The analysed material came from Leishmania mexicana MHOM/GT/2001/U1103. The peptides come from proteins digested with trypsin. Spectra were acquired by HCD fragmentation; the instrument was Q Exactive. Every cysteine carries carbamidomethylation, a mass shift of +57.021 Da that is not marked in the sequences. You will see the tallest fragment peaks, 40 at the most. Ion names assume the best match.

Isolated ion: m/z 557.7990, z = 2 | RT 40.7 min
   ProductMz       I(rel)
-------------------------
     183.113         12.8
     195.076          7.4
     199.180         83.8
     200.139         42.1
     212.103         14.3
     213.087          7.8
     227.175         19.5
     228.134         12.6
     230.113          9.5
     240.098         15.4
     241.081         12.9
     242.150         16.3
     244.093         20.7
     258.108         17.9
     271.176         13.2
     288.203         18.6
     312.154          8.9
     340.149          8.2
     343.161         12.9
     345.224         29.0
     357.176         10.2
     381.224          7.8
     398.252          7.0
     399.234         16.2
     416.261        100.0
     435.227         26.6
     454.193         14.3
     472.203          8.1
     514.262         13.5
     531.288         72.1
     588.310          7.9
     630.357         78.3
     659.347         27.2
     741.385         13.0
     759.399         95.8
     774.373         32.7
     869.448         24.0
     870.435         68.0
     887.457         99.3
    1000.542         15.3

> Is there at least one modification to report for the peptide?
No reportable modification.

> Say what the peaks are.
y2 +IR = 288.203, y3 +G = 345.224, y5 +AD = 531.288, y6 +G = 588.310, y7 +A = 659.347, y8 +D = 774.373, y9 +I = 887.457, y10 +L = 1000.542, b2 +NL = 228.134, y2-NH3 = 271.176, y5-NH3 = 514.262, y9-H2O = 869.448, y9-NH3 = 870.435, y9-H2O++ = 435.227, a2 = 200.139, int. LI-CO = 199.180, int. LI = 227.175, int. DAG = 244.093, int. IDAG = 357.176

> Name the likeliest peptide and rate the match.
NLIDAGADGIR
Reliability: 90%
Next best: NLIDAGDAGIR 10%

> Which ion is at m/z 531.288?
Ion: y5. m/z: 531.288. Corresponds to the last 5 residues (ADGIR), charge 1+.

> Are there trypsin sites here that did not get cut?
No missed sites.